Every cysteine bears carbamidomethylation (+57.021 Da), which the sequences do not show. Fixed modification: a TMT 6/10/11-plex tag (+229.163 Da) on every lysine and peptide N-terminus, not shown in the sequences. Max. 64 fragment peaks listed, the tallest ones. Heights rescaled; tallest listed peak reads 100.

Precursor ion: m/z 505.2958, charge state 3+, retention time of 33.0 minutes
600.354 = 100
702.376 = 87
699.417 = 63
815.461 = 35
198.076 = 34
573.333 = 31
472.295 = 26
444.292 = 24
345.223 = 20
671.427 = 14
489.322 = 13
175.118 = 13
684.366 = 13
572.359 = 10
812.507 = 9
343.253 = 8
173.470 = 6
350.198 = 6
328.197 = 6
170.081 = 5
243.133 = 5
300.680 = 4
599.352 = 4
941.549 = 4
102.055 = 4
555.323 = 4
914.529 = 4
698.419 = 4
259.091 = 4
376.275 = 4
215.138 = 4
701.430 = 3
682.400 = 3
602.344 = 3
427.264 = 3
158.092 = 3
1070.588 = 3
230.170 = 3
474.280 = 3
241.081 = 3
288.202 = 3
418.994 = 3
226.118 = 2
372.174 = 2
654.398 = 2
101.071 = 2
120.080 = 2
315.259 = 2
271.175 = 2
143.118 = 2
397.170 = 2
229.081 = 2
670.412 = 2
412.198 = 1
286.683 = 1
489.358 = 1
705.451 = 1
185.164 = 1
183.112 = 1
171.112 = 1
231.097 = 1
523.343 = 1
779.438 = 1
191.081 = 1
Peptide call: LEQVIEEVGLR 0.99
Mods: only the fixed ones
Molecular formula: C64[13C]4H117N16[15N]O21
Theoretical neutral mass: 1512.8714 Da
Precursor error: -3.9 ppm
Matched intensity: 82%
Backbone bonds with an ion: 10 of 10
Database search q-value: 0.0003
Protein: Sulfite reductase [NADPH] subunit beta (CTHT_0039450, G0S4A2)
Protein positions: 1412-1422
Species: Chaetomium thermophilum
Residues whose order the peaks leave open: none
Labelled peaks:
600.354 = 100 = b3
702.376 = 87 = y6
699.417 = 63 = b4
815.461 = 35 = y7
198.076 = 34 = unknown
573.333 = 31 = y5
472.295 = 26 = b2
444.292 = 24 = y4
345.223 = 20 = y3
671.427 = 14 = a4
489.322 = 13 = unknown
175.118 = 13 = y1
684.366 = 13 = y6-H2O
572.359 = 10 = a3
812.507 = 9 = b5
343.253 = 8 = b1
173.470 = 6 = unknown
350.198 = 6 = unknown
328.197 = 6 = y3-NH3
170.081 = 5 = unknown
243.133 = 5 = internal-IE
300.680 = 4 = unknown
599.352 = 4 = unknown
941.549 = 4 = b6
102.055 = 4 = immonium E
555.323 = 4 = y5-H2O
914.529 = 4 = y8
698.419 = 4 = unknown
259.091 = 4 = internal-EE
376.275 = 4 = unknown
215.138 = 4 = internal-IE-CO
701.430 = 3 = unknown
682.400 = 3 = b4-NH3
602.344 = 3 = unknown
427.264 = 3 = y4-NH3
158.092 = 3 = y1-NH3
1070.588 = 3 = b7
230.170 = 3 = intact tag
474.280 = 3 = unknown
241.081 = 3 = internal-EE-H2O
288.202 = 3 = y2
418.994 = 3 = unknown
226.118 = 2 = unknown
372.174 = 2 = internal-IEE
654.398 = 2 = unknown
101.071 = 2 = immonium Q
120.080 = 2 = unknown
315.259 = 2 = a1
271.175 = 2 = y2-NH3
143.118 = 2 = internal-GL-CO
397.170 = 2 = unknown
229.081 = 2 = unknown
670.412 = 2 = unknown
412.198 = 1 = unknown
286.683 = 1 = unknown
489.358 = 1 = unknown
705.451 = 1 = unknown
185.164 = 1 = unknown
183.112 = 1 = unknown
171.112 = 1 = internal-GL
231.097 = 1 = internal-EE-CO
523.343 = 1 = unknown
779.438 = 1 = unknown
191.081 = 1 = unknown

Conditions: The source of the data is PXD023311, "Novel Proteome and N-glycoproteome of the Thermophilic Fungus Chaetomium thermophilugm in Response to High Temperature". The sample was sourced from Thermochaetoides thermophila. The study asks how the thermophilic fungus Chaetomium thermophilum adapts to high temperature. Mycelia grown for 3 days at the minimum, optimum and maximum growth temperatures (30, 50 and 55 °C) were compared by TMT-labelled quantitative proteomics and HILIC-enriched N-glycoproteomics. Sample conditions: strain: CGMCC 3.17990; material: mycelium; medium: CCM medium; time: 3 days growth; temperature: 30, 50 and 55 °C mixed in one TMT set; fraction: 17. Proteins were cut into peptides with trypsin. Run on Q Exactive Plus, fragmented with HCD.